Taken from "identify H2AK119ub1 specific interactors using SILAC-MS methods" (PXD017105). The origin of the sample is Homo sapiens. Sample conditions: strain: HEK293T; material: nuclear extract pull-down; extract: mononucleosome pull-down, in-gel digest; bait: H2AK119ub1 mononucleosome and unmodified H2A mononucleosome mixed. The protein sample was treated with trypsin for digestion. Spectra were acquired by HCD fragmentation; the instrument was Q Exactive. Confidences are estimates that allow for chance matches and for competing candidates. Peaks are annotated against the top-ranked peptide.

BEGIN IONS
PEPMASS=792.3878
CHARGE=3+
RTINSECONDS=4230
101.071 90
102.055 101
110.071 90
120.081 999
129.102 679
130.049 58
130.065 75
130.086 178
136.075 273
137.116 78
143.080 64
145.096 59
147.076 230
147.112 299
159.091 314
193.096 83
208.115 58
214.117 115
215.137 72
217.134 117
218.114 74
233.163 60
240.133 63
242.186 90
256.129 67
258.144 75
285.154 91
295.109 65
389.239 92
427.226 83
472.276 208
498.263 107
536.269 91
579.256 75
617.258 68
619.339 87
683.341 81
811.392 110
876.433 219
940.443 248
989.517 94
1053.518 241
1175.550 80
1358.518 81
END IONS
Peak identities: 147.11 [y(1)], 389.24 [y(3)], 536.27 [y(4)], 683.34 [y(5)], 811.39 [y(6)], 940.44 [y(7)], 1053.52 [y(8)], 242.19 [b(2)], 472.28 [b(4)], 1175.55 [b(10)], 129.10 [y(1)-H2O], 130.09 [y(1)-NH3], 258.14 [y(2)-H2O], 619.34 [y(5)-CH4SO], 295.11 [FM[Oxidation] internal], 617.26 [PFEEN internal], 101.07 [imm. Q], 102.06 [imm. E], 120.08 [imm. F]
Top hit: LKTEPFEENSFLEQFM[Oxidation]IEK
ID confidence: 0.99
PTMs: oxidation on M16 | Precursor mass error: +0.5 ppm | Backbone bonds with an ion: 10 of 18 | From protein: Non-homologous end-joining factor 1 (NHEJ1, Q9H9Q4) | Position in protein: 179-197 | Order not fixed by the main ion series: L1-K2, T3-E4, P5-S10, I17-E18